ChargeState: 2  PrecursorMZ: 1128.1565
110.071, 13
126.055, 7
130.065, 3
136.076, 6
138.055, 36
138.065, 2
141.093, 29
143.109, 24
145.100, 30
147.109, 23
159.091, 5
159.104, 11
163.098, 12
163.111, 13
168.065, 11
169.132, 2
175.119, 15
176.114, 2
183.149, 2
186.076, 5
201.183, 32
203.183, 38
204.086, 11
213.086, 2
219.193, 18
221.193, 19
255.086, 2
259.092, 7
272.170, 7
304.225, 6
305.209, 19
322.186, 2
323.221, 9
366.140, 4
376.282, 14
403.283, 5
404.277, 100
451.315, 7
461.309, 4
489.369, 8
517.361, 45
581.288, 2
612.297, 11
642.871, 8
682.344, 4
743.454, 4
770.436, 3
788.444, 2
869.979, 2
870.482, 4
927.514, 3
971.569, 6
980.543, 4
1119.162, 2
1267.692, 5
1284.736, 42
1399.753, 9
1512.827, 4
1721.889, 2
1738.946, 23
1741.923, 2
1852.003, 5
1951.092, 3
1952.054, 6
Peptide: (+304.21)-VIPELN(+0.98)GK(+304.21)LTGMAFR
Confidence: 99%
Chemical formula: C88[13C]14H171N25[15N]2O27S
Theoretical neutral mass: 2254.2969 Da
Precursor mass error: +0.7 ppm
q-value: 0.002
Precursor neutral mass: 2254.298 Da
Fragment ions: 404.277 = b1; 517.361 = b2; 1284.736 = y9; 1738.946 = y13; 305.209 = whole tag; 175.119 = y1; 376.282 = a1; 1399.753 = y10; 642.871 = y9^2+; 489.369 = a2; 971.569 = b6; 1852.003 = y14; 1267.692 = y9-NH3; 870.482 = y13^2+ iso1; 743.454 = b4; 682.344 = y6; 1512.827 = y11; 869.979 = y13^2+; 1721.889 = y13-NH3; 322.186 = y2; 581.288 = y5; 1119.162 = p-H2O^2+

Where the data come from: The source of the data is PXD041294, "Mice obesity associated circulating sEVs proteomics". The sample: organism: Mus musculus; strain: C57BL/6; material: circulating small extracellular vesicles from blood; extract: ultracentrifugation-purified small extracellular vesicles, tryptic peptides; diet: control diet and high fat diet samples mixed (iTRAQ). The peptides result from digestion with trypsin. Instrument: Q Exactive.